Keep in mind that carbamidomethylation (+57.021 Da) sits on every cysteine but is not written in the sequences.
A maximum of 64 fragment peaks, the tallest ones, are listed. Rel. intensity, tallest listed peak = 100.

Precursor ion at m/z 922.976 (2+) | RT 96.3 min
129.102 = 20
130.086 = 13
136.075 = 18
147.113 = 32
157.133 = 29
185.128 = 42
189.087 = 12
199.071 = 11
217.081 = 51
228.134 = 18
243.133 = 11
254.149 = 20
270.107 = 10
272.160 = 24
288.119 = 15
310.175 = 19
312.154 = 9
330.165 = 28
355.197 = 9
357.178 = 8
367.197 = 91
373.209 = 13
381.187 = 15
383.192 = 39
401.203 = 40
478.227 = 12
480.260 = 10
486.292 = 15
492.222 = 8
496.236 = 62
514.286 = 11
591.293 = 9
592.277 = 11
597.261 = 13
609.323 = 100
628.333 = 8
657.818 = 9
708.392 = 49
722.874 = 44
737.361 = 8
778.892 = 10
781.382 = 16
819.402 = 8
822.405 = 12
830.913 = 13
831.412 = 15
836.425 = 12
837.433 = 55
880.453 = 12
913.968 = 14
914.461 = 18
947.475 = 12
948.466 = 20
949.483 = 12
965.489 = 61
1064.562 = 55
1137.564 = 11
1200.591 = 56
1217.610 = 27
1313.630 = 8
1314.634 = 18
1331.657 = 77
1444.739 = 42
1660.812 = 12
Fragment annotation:
y1 +K 147.113
y2 +Y 310.175
y3 +G 367.197
y4 +E 496.236
y5 +L 609.323
y6 +V 708.392
y7 +E 837.433
y8 +Q 965.489
y9 +V 1064.562
b7 781.382
b8 +V 880.453
y1-H2O 129.102
y1-NH3 130.086
y4-H2O 478.227
y8-H2O 947.475
y8-NH3 948.466
p-H2O++ 913.968
p-NH3++ 914.461
int SE-CO 189.087
int SE-H2O 199.071
int SE 217.081
int LN 228.134
int EL 243.133
int SEL-H2O 312.154
int SEL 330.165
int ELN 357.178
imm(Y) 136.075
Peptide candidates:
#1 LSSELNHVQEVLEGYK (probable)
Modifications: none; Chemical formula: C81H129N21O28; Theoretical neutral mass: 1843.9316 Da; Bond coverage: 9 of 15; Observed mass: 1843.937 Da; Stretches of unproven order: L1-H7

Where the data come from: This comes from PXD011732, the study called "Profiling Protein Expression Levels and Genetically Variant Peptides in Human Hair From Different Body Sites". Origin (species): Homo sapiens. The proteins had been digested by trypsin. The instrument was Q Exactive, and the fragmentation method was HCD.